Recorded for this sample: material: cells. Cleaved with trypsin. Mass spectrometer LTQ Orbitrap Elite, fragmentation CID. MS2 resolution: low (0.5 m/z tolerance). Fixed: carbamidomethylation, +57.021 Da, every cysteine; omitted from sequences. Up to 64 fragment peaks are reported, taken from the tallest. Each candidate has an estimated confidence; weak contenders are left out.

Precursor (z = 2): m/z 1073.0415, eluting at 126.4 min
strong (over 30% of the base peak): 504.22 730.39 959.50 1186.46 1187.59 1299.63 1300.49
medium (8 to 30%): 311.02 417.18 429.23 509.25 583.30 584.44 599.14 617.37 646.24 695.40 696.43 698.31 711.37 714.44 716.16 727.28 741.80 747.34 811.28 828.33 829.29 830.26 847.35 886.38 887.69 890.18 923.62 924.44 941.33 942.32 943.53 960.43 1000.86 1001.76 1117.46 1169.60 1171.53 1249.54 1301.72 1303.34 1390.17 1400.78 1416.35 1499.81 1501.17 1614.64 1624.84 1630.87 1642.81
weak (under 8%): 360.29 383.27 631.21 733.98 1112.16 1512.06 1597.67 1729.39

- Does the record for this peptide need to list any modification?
  No, nothing to report.

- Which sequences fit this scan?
  1) MDNGLDTVIGENGVLLSGGQR - 99%

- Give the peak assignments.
  360.29 [y3+]; 417.18 [y4+]; 504.22 [y5+]; 617.37 [y6+]; 646.24 [b6+]; 730.39 [y7+]; 747.34 [b7+]; 828.33 [b8-H2O+]; 829.29 [b8-NH3+]; 830.26 [b8-NH3+ isotope]; 886.38 [y9+]; 941.33 [b9-H2O+]; 959.50 [b9+]; 960.43 [b9+ isotope]; 1117.46 [a11+]; 1169.60 [y12-NH3+]; 1186.46 [y12+]; 1187.59 [y12+ isotope]; 1299.63 [y13+]; 1300.49 [y13+ isotope]; 1499.81 [y15+]; 1597.67 [y16-NH3+]; 1624.84 [b16-NH3+]

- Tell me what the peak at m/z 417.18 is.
  m/z 417.18 = y4+; the last 4 residues (GGQR), charge 1+.